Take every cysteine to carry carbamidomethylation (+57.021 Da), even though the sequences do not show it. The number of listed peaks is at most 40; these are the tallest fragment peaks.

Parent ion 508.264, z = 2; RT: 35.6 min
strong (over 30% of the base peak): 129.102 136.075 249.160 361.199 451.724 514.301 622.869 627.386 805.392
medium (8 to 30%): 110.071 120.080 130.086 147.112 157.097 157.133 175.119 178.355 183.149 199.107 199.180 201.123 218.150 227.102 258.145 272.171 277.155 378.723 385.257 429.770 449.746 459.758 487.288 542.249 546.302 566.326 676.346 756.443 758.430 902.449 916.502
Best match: LPESIDWR (99%)
Modified residues: none
Elemental formula: C46H70N12O14
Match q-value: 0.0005
Order taken from the database: S4-D6
Fragment ions: 175.119 y1; 183.149 a2; 361.199 y2; 451.724 y7^2; 542.249 internal PESID; 676.346 y5; 805.392 y6; 902.449 y7

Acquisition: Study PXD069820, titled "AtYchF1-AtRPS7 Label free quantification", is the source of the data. The specimen is from Arabidopsis thaliana. Recorded for this sample: material: whole seedlings; time: 11 days old. enzyme=trypsin. Which instrument and fragmentation? Orbitrap Fusion Lumos and HCD.